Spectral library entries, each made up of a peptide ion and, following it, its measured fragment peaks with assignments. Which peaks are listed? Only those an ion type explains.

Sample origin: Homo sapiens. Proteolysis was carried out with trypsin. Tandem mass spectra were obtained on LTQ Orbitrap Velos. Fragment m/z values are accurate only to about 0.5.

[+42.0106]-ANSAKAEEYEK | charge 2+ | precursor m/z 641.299
297.1 (rel. int. 35) = b3-H2O
386.0 (rel. int. 8) = b4
439.2 (rel. int. 21) = y3
527.7 (rel. int. 19) = y9^2
567.3 (rel. int. 26) = b6-H2O
568.2 (rel. int. 42) = y4
585.0 (rel. int. 43) = y10^2
714.4 (rel. int. 15) = b7
750.2 (rel. int. 13) = y6-H2O
768.2 (rel. int. 100) = y6
769.3 (rel. int. 23) = y6 13C
843.2 (rel. int. 11) = b8
896.3 (rel. int. 62) = y7
897.4 (rel. int. 17) = y7 13C
967.4 (rel. int. 20) = y8
1006.5 (rel. int. 10) = b9
P(correct): 0.99

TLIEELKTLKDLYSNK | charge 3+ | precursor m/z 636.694
187.1 (rel. int. 4) = a2
215.1 (rel. int. 3) = b2
511.2 (rel. int. 3) = y4
541.5 (rel. int. 8) = y9^2
565.2 (rel. int. 10) = y14^3
624.5 (rel. int. 9) = y5
661.9 (rel. int. 3) = y11^2
739.4 (rel. int. 4) = y6
740.6 (rel. int. 3) = y6 13C
780.9 (rel. int. 4) = b13^2
782.2 (rel. int. 11) = y13-H2O^2
790.9 (rel. int. 32) = y13^2
838.7 (rel. int. 21) = y14-H2O^2
847.7 (rel. int. 100) = y14^2
1081.7 (rel. int. 2) = y9
P(correct): 0.99

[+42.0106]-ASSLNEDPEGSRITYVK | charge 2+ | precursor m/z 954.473
383.0 (rel. int. 2) = b4-H2O
401.0 (rel. int. 4) = b4
497.2 (rel. int. 2) = b5-H2O
575.3 (rel. int. 23) = y10^2
632.8 (rel. int. 4) = y11^2
754.3 (rel. int. 2) = y13^2
905.4 (rel. int. 3) = y8-H2O
923.6 (rel. int. 10) = y8
945.6 (rel. int. 4) = precursor-H2O^2
1131.6 (rel. int. 8) = y10-H2O
1149.5 (rel. int. 100) = y10
1150.6 (rel. int. 27) = y10 13C
1264.4 (rel. int. 3) = y11
1398.6 (rel. int. 4) = b13
1662.8 (rel. int. 6) = b15
1761.7 (rel. int. 7) = b16
1762.5 (rel. int. 5) = b16 13C
P(correct): 0.99

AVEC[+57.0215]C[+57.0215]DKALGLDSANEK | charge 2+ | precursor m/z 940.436
548.3 (rel. int. 100) = y5
549.2 (rel. int. 13) = y5 13C
620.1 (rel. int. 13) = b5
663.3 (rel. int. 40) = y6
776.3 (rel. int. 12) = y7
790.8 (rel. int. 95) = y14^2
833.4 (rel. int. 43) = y8
835.1 (rel. int. 18) = a7
863.2 (rel. int. 15) = b7
916.3 (rel. int. 16) = b8-H2O
1017.4 (rel. int. 66) = y10
1047.4 (rel. int. 43) = b9
1048.5 (rel. int. 31) = b9 13C
1128.5 (rel. int. 26) = y11-NH3
1145.4 (rel. int. 48) = y11
1146.3 (rel. int. 19) = y11 13C
1260.4 (rel. int. 16) = y12
1314.6 (rel. int. 22) = b12-H2O
1332.3 (rel. int. 68) = b12
1333.5 (rel. int. 47) = b12 13C
1420.4 (rel. int. 17) = y13
1472.6 (rel. int. 15) = b14-H2O
P(correct): 0.99

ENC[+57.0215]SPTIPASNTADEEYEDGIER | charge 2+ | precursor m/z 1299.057
474.6 (rel. int. 8) = y4
785.4 (rel. int. 3) = b7-NH3
802.3 (rel. int. 3) = b7
1054.1 (rel. int. 3) = y19^2
1097.6 (rel. int. 4) = y20^2
1139.3 (rel. int. 10) = y9
1426.3 (rel. int. 9) = y12
1795.5 (rel. int. 100) = y16
1796.5 (rel. int. 79) = y16 13C
P(correct): 0.99